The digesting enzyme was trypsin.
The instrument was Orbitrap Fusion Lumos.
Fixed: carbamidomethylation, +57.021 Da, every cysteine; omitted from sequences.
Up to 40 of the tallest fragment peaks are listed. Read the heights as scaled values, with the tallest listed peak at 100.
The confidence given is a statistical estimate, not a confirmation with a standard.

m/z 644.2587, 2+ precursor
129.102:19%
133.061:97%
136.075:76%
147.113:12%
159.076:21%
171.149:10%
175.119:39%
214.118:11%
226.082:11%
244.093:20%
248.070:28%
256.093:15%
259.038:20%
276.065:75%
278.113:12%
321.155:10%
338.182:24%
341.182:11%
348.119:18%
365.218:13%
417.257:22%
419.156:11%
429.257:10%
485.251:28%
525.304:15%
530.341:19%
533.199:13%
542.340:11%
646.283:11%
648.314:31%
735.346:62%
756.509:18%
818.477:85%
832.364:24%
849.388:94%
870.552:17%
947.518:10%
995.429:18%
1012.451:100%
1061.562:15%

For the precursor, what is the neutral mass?
Using (m/z − 1.00728) × 2, the mass is 1286.503 Da.

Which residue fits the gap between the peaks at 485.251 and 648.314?
Delta = 163.063; match: tyrosine (Y) (residue mass 163.063).

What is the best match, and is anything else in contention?
DCYNSYFYR
Assignment confidence: near certain, 99%

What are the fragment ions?
Y immonium (136.075) | y1 (175.119) | a2 (248.070) | b2 (276.065) | int. YN (278.113) | y2-NH3 (321.155) | y2 (338.182) | y3 (485.251) | y4 (648.314) | y5 (735.346) | y6-NH3 (832.364) | y6 (849.388) | y7-NH3 (995.429) | y7 (1012.451)
Probable co-eluting peptide: AGVNEPTAALAFK/2 at m/z 644.85, with y1 (147.113) | y3 (365.218) | y8 (818.477) | y9 (947.518) | y10 (1061.562)